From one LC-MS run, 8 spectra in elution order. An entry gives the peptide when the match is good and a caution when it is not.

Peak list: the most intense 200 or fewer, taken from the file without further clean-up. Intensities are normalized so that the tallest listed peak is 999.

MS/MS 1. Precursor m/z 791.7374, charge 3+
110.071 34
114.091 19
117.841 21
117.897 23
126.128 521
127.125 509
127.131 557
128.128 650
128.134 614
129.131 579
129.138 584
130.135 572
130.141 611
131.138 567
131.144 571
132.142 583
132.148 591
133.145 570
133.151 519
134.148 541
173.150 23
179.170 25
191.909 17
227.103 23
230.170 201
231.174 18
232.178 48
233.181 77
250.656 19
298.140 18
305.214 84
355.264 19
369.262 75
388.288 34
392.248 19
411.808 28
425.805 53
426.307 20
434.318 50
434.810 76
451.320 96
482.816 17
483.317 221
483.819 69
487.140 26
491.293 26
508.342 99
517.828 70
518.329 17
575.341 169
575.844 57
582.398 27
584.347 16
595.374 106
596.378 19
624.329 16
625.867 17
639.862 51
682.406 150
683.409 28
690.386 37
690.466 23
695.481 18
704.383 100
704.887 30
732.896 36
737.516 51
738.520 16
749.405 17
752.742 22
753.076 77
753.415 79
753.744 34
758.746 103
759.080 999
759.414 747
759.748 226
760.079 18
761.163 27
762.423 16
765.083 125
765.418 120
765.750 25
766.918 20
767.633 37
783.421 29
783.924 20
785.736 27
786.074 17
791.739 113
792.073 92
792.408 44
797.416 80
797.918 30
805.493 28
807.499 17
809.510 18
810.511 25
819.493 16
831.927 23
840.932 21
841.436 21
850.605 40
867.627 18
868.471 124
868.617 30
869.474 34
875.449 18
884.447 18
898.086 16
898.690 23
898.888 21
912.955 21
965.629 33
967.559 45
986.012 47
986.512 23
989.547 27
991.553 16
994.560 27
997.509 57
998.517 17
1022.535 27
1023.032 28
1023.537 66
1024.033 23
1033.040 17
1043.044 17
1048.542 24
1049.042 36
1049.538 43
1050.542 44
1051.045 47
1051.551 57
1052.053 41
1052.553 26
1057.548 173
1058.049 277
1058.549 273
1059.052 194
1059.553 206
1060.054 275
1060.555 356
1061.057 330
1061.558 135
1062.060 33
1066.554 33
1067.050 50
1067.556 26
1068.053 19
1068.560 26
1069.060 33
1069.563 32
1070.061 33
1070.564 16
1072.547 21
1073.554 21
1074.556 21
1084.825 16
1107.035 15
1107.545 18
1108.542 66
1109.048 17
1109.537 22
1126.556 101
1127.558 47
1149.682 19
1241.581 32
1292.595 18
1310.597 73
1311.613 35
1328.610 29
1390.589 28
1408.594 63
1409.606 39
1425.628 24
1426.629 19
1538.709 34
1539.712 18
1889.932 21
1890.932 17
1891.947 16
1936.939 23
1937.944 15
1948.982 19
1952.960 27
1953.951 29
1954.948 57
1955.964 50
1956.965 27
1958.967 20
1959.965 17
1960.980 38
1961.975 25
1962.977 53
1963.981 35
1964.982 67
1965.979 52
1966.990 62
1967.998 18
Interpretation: unknown

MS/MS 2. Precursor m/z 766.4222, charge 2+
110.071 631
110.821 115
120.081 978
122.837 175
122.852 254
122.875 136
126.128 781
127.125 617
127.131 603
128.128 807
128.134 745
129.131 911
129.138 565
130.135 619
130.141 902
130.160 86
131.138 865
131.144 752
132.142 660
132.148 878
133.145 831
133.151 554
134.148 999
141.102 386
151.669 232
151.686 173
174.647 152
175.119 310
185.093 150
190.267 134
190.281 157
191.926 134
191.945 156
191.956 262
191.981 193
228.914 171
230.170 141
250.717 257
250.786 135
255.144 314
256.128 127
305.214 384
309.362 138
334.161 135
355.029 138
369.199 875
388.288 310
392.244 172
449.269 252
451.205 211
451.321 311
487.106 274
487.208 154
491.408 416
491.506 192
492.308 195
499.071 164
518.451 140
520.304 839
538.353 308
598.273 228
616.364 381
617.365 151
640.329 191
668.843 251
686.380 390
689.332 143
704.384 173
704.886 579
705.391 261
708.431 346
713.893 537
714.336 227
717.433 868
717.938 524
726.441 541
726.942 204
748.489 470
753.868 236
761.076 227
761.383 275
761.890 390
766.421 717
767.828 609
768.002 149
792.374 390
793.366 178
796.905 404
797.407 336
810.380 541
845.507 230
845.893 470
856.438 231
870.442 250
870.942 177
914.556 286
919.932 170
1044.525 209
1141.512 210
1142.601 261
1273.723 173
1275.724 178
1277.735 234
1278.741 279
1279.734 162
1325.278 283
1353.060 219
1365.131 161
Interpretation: (+304.21)-SGAPS(+79.97)PLSK(+304.21)
Posterior probability: 0.75
Other contenders: something else 0.25
Identified fragments: 451.321 [y1 +K(+304.21)], 538.353 [y2 +S], 748.489 [y4 +PL], 392.244 [b1 +(+304.21)-S], 449.269 [b2 +G], 520.304 [b3 +A], 914.556 [y6-H3PO4], 686.380 [b5-H3PO4], 492.308 [a3], 717.433 [prec-H3PO4++], 766.421 [prec++], 305.214 [tag ion], 126.128 [reporter], 127.125 [reporter], 127.131 [reporter], 128.128 [reporter], 128.134 [reporter], 129.131 [reporter], 129.138 [reporter], 130.135 [reporter], 130.141 [reporter], 131.138 [reporter], 131.144 [reporter], 132.142 [reporter], 132.148 [reporter], 133.145 [reporter], 133.151 [reporter], 134.148 [reporter], 717.938 [prec-H3PO4++ M+1]

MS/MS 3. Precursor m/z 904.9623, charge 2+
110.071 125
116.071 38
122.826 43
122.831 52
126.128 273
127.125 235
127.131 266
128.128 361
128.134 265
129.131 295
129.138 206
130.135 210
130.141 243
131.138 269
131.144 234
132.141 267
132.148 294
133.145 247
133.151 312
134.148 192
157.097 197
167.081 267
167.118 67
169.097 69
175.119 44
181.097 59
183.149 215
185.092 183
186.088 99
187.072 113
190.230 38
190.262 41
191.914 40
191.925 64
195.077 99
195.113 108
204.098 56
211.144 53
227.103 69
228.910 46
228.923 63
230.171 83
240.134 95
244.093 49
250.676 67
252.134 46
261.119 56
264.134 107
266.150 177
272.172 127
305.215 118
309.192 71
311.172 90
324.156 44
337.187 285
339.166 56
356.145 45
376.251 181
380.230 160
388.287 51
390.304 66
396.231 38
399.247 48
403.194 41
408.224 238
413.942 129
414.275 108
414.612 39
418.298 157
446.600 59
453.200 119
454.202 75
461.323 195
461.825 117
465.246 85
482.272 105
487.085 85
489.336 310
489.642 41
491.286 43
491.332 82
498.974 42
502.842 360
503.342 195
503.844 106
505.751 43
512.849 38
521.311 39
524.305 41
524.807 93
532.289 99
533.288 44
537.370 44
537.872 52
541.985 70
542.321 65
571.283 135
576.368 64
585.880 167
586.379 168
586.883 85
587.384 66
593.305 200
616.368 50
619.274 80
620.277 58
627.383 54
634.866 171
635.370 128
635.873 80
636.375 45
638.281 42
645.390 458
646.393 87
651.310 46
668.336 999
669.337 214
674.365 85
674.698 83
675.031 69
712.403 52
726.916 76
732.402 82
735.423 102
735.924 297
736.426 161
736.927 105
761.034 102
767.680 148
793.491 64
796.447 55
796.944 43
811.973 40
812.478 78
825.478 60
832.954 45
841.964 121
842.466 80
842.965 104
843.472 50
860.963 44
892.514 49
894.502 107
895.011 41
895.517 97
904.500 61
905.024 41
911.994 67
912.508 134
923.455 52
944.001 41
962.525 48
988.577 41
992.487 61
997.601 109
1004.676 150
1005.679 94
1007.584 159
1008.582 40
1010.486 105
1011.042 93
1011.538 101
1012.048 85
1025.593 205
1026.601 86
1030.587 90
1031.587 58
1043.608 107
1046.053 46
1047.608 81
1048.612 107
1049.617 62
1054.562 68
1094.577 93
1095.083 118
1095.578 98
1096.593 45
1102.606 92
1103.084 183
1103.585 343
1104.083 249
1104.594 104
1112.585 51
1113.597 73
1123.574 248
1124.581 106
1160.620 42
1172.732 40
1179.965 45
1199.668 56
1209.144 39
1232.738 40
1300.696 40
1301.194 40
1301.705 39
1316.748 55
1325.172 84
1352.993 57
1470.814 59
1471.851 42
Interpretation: no confident match

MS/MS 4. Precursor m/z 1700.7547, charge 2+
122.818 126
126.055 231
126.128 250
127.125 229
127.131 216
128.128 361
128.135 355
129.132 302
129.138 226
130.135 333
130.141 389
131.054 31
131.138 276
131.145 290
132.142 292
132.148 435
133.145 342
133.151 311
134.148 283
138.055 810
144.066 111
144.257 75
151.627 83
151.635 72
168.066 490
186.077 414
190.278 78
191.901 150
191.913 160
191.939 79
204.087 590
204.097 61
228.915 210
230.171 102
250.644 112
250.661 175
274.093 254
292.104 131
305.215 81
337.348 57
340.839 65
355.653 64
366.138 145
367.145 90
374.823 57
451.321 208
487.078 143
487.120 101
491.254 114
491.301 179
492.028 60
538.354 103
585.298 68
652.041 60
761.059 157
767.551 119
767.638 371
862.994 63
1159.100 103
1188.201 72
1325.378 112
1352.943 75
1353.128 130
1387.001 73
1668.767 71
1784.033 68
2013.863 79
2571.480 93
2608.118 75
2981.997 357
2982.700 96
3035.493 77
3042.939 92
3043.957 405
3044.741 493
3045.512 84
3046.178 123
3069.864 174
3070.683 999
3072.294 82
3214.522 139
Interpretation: no reliable match

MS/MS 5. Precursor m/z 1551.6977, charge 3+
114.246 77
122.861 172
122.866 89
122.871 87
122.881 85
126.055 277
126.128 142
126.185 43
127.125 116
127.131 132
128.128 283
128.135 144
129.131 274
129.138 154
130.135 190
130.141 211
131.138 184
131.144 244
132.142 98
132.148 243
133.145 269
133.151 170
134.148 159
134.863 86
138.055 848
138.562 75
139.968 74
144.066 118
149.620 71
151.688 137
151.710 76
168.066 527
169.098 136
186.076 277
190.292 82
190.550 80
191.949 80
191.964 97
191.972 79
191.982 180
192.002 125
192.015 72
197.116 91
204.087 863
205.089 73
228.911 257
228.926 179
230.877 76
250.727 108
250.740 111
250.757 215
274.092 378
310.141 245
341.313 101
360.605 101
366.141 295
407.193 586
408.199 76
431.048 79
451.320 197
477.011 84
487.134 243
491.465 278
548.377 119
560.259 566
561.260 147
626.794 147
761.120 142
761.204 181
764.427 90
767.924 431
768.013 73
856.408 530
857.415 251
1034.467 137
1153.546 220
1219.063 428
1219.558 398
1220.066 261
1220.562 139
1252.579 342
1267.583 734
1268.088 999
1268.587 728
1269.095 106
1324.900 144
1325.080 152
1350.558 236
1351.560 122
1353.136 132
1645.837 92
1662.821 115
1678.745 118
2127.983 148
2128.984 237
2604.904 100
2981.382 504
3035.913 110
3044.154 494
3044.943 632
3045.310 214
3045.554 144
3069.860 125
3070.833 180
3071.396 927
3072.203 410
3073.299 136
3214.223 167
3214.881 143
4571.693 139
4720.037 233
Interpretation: not identified

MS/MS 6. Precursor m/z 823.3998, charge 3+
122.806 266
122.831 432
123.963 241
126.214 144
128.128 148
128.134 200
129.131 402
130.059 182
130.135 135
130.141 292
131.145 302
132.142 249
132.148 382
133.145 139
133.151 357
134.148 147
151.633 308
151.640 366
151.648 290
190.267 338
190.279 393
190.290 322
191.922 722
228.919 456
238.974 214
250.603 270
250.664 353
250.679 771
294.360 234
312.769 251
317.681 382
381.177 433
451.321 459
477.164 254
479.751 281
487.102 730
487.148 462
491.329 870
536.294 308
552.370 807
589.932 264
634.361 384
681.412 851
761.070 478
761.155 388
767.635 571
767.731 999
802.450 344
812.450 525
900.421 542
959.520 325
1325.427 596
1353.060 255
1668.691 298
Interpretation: (+304.21)-M(+15.99)LS(+79.97)PASS(+79.97)LELFMETK(+304.21)
Posterior probability: 0.65
Other contenders: (+304.21)-M(+15.99)LS(+79.97)PAS(+79.97)SLELFMETK(+304.21) 0.30
These differ only in where the modification sits.
Identified fragments (best match): 451.321 [y1 +K(+304.21)], 552.370 [y2 +T], 681.412 [y3 +E], 812.450 [y4 +M], 959.520 [y5 +F], 900.421 [b5], 634.361 [b3-H3PO4], 802.450 [b5-H3PO4], 128.128 [reporter], 128.134 [reporter], 129.131 [reporter], 130.135 [reporter], 130.141 [reporter], 131.145 [reporter], 132.142 [reporter], 132.148 [reporter], 133.145 [reporter], 133.151 [reporter], 134.148 [reporter]

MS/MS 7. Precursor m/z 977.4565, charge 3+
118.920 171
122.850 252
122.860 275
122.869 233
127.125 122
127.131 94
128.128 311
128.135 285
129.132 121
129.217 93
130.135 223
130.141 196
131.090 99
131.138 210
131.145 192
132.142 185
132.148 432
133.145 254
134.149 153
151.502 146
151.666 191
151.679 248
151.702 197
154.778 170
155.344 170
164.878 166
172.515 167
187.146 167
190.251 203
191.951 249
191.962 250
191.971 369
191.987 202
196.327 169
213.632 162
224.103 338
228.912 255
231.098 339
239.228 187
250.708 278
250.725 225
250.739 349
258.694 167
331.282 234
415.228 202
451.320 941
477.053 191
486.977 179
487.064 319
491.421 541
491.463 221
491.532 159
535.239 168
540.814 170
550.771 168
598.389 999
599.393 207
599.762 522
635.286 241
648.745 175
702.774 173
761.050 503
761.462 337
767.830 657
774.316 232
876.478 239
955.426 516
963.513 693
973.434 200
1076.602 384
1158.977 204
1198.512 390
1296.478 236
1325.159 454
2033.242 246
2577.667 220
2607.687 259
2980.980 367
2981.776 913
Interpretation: (+304.21)-S(+79.97)WDS(+79.97)LNEAGTTEVLSDYFK(+304.21)
Posterior probability: 0.90
Molecular formula: C112[13C]14H192N24[15N]4O47P2
Calculated monoisotopic mass: 2929.3321 Da
Identified fragments: 451.320 [y1 +K(+304.21)], 598.389 [y2 +F], 761.462 [y3 +Y], 876.478 [y4 +D], 963.513 [y5 +S], 1076.602 [y6 +L], 1296.478 [b7], 955.426 [b5-H3PO4], 1198.512 [b7-H3PO4], 127.125 [reporter], 127.131 [reporter], 128.128 [reporter], 128.135 [reporter], 129.132 [reporter], 130.135 [reporter], 130.141 [reporter], 131.138 [reporter], 131.145 [reporter], 132.142 [reporter], 132.148 [reporter], 133.145 [reporter], 134.149 [reporter], 599.393 [y2 M+1]

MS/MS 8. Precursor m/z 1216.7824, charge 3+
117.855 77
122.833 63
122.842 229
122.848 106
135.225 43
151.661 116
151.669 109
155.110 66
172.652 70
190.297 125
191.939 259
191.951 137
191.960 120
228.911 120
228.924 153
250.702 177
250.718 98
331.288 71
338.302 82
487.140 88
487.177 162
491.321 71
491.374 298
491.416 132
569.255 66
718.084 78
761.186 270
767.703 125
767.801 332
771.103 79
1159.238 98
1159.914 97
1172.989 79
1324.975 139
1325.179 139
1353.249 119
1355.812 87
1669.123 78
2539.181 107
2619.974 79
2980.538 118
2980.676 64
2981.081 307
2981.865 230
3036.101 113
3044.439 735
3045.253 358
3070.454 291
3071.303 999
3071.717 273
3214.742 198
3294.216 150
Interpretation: unknown

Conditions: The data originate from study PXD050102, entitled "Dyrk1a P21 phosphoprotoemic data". Material from Mus musculus was analysed. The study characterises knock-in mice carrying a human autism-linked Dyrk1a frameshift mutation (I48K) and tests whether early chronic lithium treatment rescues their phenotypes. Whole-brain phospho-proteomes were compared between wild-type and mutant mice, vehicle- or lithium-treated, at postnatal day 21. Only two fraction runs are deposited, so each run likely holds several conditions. Whole brains snap-frozen, trypsin-digested, fractionated by solid-phase extraction; phosphopeptides enriched by site-specific antibody immunoaffinity (protein A beads); LC-MS/MS on Orbitrap Fusion. Recorded for this sample: material: whole brain; time: postnatal day 21; extract: phosphopeptide immunoaffinity enrichment. The digesting enzyme was trypsin. Instrument: Orbitrap Fusion, HCD.